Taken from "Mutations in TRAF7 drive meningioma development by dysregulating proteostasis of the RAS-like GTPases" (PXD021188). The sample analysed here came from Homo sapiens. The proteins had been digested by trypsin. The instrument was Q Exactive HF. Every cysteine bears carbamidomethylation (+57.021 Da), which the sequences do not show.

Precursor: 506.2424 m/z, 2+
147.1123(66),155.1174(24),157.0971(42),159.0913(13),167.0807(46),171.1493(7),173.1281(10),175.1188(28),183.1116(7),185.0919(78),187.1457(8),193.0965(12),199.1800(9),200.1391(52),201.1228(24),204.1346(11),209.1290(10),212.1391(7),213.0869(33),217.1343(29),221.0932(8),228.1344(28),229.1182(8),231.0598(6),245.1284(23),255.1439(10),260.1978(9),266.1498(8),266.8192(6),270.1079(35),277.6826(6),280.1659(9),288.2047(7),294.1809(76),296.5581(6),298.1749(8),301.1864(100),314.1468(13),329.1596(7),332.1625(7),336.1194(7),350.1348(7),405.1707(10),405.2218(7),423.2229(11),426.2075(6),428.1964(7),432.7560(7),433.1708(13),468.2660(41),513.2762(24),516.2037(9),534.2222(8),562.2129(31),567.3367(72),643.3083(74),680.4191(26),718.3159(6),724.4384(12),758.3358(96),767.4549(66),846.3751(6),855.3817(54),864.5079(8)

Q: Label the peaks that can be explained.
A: 147.1123 (y1 +K) | 294.1809 (y2 +F) | 423.2229 (y3 +E) | 245.1284 (b2 +FP) | 332.1625 (b3 +S) | 314.1468 (b3-H2O) | 217.1343 (a2)

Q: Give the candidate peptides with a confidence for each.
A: FPSQEEFK 0.90